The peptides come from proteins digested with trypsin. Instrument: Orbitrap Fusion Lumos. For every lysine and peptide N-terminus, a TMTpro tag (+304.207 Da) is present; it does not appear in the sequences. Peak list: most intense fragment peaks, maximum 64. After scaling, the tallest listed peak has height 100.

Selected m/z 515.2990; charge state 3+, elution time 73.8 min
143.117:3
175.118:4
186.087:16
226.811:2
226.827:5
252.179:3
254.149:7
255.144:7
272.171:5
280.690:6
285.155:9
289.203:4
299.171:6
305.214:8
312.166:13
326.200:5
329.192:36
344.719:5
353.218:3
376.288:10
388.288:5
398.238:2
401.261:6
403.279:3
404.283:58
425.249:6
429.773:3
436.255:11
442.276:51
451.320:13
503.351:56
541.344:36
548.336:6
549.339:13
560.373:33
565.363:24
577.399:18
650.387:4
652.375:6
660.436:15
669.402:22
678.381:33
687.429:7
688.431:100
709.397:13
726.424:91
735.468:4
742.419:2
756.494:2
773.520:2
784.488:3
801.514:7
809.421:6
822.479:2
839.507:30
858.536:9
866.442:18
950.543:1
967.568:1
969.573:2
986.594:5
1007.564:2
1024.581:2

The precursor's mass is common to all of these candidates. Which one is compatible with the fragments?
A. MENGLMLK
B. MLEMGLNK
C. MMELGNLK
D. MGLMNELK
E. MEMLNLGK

(B)
In terms of matched b and y ions, the counts are 2 for A, 8 for B, 5 for C, 2 for D and 4 for E.

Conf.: near certain, 99%
Peak assignments:
* 678.381 = b3
* 565.363 = y2
* 866.442 = b5
* 660.436 = y3-18
* 451.320 = y1
* 549.339 = b2
* 436.255 = b1
* 305.214 = intact tag
* 548.336 = y2-17
* 425.249 = y5-17^2
* 809.421 = b4
* 650.387 = a3
* 735.468 = y4